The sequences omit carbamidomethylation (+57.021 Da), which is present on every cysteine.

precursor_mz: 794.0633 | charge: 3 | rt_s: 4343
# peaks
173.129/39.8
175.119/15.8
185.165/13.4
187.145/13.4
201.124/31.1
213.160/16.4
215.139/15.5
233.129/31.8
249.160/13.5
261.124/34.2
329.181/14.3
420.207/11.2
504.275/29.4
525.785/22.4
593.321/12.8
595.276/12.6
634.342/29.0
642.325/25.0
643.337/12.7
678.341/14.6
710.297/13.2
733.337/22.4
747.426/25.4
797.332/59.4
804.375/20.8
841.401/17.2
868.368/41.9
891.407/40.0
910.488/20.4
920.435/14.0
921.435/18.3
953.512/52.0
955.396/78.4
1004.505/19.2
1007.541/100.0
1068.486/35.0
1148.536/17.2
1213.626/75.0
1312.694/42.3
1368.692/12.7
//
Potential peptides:
1) YLEVHPTLPYVLSASDDM[Oxidation]SVK - 99%
Modifications: oxidation on M18
Formula: C107H166N24O35S
Theoretical neutral mass: 2379.1668 Da
Mass error: +0.5 ppm
Matched intensity: 66%
Bonds covered: 10 of 20
Protein: Vesicle coat complex COPI, beta sub-unit (Partial) (CPC25, D8LNI9)
Taxon: Ectocarpus siliculosus
Annotated peaks:
173.129	int LS-CO
185.165	int VL-CO
187.145	int TL-CO
201.124	int LS
213.160	int VL
215.139	int TL
233.129	int PY-CO
249.160	a2+
261.124	int PY
525.785	b9++
595.276	y5+
642.325	b5+
710.297	y6+
733.337	y7-CH4SO+
797.332	y7+
804.375	y8-CH4SO+
868.368	y8+
891.407	y9-CH4SO+
953.512	b8+
955.396	y9+
1068.486	y10+
1213.626	b10+
1312.694	b11+

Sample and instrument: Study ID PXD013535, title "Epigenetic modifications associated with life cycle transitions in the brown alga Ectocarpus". The sample analysed here came from Ectocarpus siliculosus. Conditions of this sample: strain: Ec32; material: histones from isolated nuclei; extract: acid-extracted histones, SDS-PAGE gel band, protease digest. Proteins were cut into peptides with trypsin. MS/MS on Q Exactive HF-X, fragmentation by HCD.